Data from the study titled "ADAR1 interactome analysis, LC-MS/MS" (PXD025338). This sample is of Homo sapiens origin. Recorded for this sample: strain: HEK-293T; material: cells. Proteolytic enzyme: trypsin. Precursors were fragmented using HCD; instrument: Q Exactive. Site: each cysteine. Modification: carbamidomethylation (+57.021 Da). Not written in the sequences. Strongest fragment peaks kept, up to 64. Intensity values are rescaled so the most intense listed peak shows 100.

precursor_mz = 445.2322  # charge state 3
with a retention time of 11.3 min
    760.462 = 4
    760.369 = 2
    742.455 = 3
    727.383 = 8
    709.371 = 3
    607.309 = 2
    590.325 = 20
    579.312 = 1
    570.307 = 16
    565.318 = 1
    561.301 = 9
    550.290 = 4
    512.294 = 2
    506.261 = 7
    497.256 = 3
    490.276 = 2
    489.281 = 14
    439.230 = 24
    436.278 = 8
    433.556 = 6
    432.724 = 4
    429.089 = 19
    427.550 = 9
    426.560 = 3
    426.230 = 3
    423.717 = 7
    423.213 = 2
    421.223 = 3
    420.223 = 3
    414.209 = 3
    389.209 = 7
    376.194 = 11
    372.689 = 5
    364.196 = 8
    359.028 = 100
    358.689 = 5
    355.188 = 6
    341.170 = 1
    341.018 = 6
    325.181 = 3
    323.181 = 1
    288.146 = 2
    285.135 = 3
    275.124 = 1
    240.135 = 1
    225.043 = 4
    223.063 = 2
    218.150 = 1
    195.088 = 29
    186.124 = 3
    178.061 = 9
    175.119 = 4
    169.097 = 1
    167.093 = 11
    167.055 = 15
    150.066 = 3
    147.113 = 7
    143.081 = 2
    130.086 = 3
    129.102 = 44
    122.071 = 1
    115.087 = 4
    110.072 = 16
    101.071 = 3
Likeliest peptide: GHKFHHTIGGSR
Estimated probability: 0.99
Mods: none
Theoretical neutral mass: 1332.6800 Da
Error: -3.9 ppm
Explained intensity: 44%
Cleavages seen: 9 of 11
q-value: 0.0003
Protein: Large ribosomal subunit protein eL15 (RPL15, P61313)
Organism: Homo sapiens
Order not shown by the fragments: G9-S11
Ions assigned:
m/z 175.119: y1 +R
m/z 376.194: y4 +GGS
m/z 489.281: y5 +I
m/z 590.325: y6 +T
m/z 727.383: y7 +H
m/z 364.196: y7²⁺
m/z 432.724: y8²⁺ +H
m/z 506.261: y9²⁺ +F
m/z 570.307: y10²⁺ +K
m/z 426.230: y11³⁺ +H
m/z 195.088: b2 +GH
m/z 323.181: b3 +K
m/z 607.309: b5 +FH
m/z 372.689: b6²⁺ +H
m/z 423.213: b7²⁺ +T
m/z 709.371: y7-H2O
m/z 355.188: y7-H2O²⁺
m/z 423.717: y8-H2O²⁺
m/z 497.256: y9-H2O²⁺
m/z 561.301: y10-H2O²⁺
m/z 414.209: b7-H2O²⁺
m/z 167.093: a2
m/z 579.312: a5
m/z 439.230: precursor-H2O³⁺
m/z 275.124: HH internal
m/z 285.135: FH internal
m/z 550.290: HKFH internal
m/z 110.072: immonium H